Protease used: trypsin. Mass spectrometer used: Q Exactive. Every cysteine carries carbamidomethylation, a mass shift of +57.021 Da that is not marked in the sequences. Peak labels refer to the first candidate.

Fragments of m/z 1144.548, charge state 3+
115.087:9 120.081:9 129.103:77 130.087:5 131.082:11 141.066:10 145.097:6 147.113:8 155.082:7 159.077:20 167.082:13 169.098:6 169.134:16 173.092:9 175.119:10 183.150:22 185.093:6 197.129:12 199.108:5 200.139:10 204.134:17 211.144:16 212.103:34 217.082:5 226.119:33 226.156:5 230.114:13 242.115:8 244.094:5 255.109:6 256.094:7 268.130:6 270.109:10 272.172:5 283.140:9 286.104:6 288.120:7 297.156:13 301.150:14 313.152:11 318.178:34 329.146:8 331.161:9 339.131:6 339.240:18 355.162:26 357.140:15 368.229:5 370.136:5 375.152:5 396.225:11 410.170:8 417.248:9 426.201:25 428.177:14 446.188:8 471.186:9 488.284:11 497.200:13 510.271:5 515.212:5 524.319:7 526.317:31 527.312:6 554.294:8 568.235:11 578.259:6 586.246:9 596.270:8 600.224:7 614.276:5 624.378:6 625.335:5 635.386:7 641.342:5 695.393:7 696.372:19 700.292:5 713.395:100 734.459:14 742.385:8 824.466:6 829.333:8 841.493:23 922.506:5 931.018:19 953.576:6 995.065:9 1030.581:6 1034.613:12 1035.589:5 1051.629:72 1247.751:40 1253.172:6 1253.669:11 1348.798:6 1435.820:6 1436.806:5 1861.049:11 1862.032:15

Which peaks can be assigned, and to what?
y1 (147.11) | y2 (204.13) | y3 (318.18) | y4 (417.25) | y5 (488.28) | y7 (713.40) | y8 (841.49) | y10 (1051.63) | y10^2 (526.32) | y12 (1247.75) | y12^2 (624.38) | y13 (1348.80) | y14 (1435.82) | y18^2 (931.02) | y19^2 (995.07) | y20^2 (1030.58) | y25^2 (1253.17) | b2 (159.08) | b3 (230.11) | b4 (331.16) | b5 (446.19) | y1-H2O (129.10) | y1-NH3 (130.09) | y3-NH3 (301.15) | y7-NH3 (696.37) | y8-NH3 (824.47) | y18-NH3^2 (922.51) | b2-H2O (141.07) | b3-H2O (212.10) | b4-H2O (313.15) | b5-H2O (428.18) | b6-H3PO4 (515.21) | b7-H3PO4 (586.25) | b8-H3PO4 (700.29) | b9-H3PO4 (829.33) | a2 (131.08) | internal-AT-CO (145.10) | internal-AT-H2O (155.08) | internal-PV-CO (169.13) | internal-AT (173.09) | internal-PI-CO (183.15) | internal-PV (197.13) | internal-TP (199.11) | internal-AK (200.14) | internal-PI (211.14) | internal-TD (217.08) | internal-PQ (226.12) | internal-KP (226.16) | internal-NE (244.09) | internal-ATD-H2O (270.11) | internal-ATD (288.12) | internal-PQA (297.16) | internal-QEA (329.15) | internal-PIK (339.24) | internal-PQE (355.16) | internal-AAKP (368.23) | internal-SATD (375.15) | internal-PQAV (396.23) | internal-PQEA (426.20) | internal-PQAVN (510.27) | internal-PQEAST (614.28) | internal-PIKPQA (635.39) | y25^2 isotope (1253.67)

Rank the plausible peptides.
ASATDS[Phospho]ANESESAAAKPQEASTPVPIKPQAVNGK (0.85) or ASATDSANES[Phospho]ESAAAKPQEASTPVPIKPQAVNGK (0.05) or ASATDSANESES[Phospho]AAAKPQEASTPVPIKPQAVNGK (0.05)

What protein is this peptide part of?
Uncharacterized protein (NCU03083, Q7SDS7), residues 393 to 426.

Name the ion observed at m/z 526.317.
The ion y10^2 gives the peak at m/z 526.317; it corresponds to the last 10 residues (PIKPQAVNGK), charge 2+.